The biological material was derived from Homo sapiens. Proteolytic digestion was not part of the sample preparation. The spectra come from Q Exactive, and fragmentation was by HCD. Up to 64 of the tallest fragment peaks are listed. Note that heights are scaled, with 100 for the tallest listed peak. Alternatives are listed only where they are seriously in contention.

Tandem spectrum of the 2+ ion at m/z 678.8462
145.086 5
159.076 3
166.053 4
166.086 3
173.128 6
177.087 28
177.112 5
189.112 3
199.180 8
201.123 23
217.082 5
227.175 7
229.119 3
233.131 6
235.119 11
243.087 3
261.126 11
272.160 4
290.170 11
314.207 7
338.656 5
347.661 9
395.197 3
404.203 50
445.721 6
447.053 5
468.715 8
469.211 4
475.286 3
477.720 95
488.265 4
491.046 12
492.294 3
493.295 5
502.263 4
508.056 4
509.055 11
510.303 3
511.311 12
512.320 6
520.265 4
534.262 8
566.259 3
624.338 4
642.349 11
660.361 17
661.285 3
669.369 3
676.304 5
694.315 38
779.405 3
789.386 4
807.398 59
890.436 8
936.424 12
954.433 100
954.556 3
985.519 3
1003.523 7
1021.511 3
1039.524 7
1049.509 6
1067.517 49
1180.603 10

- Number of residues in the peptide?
  12 residues.

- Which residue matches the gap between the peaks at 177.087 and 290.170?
  Observed difference: 113.083. Matching residue: leucine or isoleucine (L/I). Residue mass: 113.084.

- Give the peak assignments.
  177.087 = y2 +SA | 290.170 = y3 +L | 235.119 = b2 +HP | 566.259 = b5 +ETT | 694.315 = b6 +Q | 347.661 = b6^2 | 807.398 = b7 +L | 404.203 = b7^2 | 954.433 = b8 +M(ox) | 477.720 = b8^2 | 1067.517 = b9 +I | 534.262 = b9^2 | 1180.603 = b10 +L | 159.076 = y2-H2O | 272.160 = y3-H2O | 676.304 = b6-H2O | 338.656 = b6-H2O^2 | 789.386 = b7-H2O | 395.197 = b7-H2O^2 | 890.436 = b8-CH4SO | 936.424 = b8-H2O | 468.715 = b8-H2O^2 | 469.211 = b8-NH3^2 | 1003.523 = b9-CH4SO | 1049.509 = b9-H2O | 779.405 = a7 | 1039.524 = a9 | 173.128 = internal LS-CO | 199.180 = internal IL-CO | 201.123 = internal LS | 227.175 = internal IL | 233.131 = internal LM(ox)-CO | 261.126 = internal LM(ox) | 314.207 = internal ILS

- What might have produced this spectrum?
  HPETTQLM(ox)ILSA 0.99

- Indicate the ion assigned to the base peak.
  m/z 954.433 is assigned as b8, that is, the first 8 residues (HPETTQLM), charge 1+.